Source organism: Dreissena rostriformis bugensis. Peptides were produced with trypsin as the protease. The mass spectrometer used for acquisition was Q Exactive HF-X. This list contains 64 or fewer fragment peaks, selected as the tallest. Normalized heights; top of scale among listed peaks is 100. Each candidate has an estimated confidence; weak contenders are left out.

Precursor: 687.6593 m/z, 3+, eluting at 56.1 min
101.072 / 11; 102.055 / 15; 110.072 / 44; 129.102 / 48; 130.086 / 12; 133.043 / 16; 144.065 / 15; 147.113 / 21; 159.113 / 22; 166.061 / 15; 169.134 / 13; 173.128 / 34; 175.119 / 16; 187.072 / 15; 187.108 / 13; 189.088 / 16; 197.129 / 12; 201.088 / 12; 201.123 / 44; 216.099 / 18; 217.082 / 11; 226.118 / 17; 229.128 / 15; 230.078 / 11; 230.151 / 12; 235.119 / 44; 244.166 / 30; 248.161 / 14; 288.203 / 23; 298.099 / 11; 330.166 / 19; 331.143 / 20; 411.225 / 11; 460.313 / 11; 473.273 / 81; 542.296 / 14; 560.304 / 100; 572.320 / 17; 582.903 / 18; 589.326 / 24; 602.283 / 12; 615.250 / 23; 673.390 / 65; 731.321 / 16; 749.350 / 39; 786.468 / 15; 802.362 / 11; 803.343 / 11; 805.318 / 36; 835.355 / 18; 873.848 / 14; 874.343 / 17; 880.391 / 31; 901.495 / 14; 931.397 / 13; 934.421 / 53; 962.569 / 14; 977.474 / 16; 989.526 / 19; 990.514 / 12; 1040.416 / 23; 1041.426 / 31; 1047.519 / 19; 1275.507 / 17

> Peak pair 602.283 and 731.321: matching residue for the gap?
The spacing comes out at 129.038. That corresponds to glutamate (E), residue mass 129.043.

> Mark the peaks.
147.113 y1 +K, 248.161 y2 +T, 473.273 y4 +PQ, 560.304 y5 +S, 673.390 y6 +I, 786.468 y7 +L, 901.495 y8 +D, 230.151 b2 +TK, 602.283 b6, 731.321 b7 +E, 802.362 b8 +A, 931.397 b9 +E, 1275.507 b12 +NDD, 129.102 y1-H2O, 130.086 y1-NH3, 542.296 y5-H2O, 101.072 Imm-Q, 102.055 Imm-E

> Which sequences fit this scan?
{"TKDAGEEAENDDLISPQTK": "firm, 99%"}

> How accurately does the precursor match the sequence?
With a calculated m/z of 687.6588, the error comes to +0.7 ppm.

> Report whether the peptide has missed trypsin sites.
Count: 1. Location: after K2.

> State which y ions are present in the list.
y1, y2, y4, y5, y6, y7 and y8.

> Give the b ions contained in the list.
b2, b6, b7, b8, b9 and b12.